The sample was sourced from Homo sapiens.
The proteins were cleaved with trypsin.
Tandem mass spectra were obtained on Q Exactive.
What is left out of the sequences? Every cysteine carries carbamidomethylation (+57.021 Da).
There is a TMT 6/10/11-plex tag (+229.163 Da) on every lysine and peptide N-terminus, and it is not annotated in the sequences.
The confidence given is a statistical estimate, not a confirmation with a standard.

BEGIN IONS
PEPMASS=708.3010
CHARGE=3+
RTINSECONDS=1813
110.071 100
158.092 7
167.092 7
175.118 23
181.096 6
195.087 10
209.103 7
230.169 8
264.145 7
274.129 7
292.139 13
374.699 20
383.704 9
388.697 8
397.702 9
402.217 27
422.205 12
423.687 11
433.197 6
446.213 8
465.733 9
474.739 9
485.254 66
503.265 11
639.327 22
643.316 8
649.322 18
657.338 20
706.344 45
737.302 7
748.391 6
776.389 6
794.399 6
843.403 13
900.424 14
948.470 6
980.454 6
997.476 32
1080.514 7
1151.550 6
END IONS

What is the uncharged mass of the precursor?
(m/z − 1.00728) × 3 = 2121.881 Da.

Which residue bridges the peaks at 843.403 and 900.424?
Gap 57.021: glycine (G), residue mass 57.021.

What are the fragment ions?
110.07 [H immonium] | 485.25 [b3-H3PO4+] | 706.34 [y8+] | 997.48 [y11+] | 402.22 [b2+] | 175.12 [y1+] | 639.33 [b5-H3PO4+] | 649.32 [y7+] | 900.42 [y10+] | 292.14 [internal PGH] | 843.40 [y9+] | 422.21 [y9++] | 195.09 [internal GH] | 230.17 [tag ion] | 388.70 [b6-H3PO4++] | 1080.51 [y12-H3PO4+] | 737.30 [b5+] | 167.09 [internal GH-CO] | 158.09 [y1-NH3+] | 209.10 [internal HA] | 776.39 [b6-H3PO4+] | 1151.55 [y13-H3PO4+] | 980.45 [y11-NH3+]

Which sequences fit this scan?
GDT(+79.97)PGHAT(+79.97)PGHGGATSSAR
Posterior probability: 99%

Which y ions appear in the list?
y1, y7, y8, y9, y10 and y11.

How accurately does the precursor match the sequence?
theoretical_mz=708.3017; error=-1.0 ppm.

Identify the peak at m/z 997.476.
m/z 997.476 is assigned as y11+, that is, the last 11 residues (PGHGGATSSAR), charge 1+.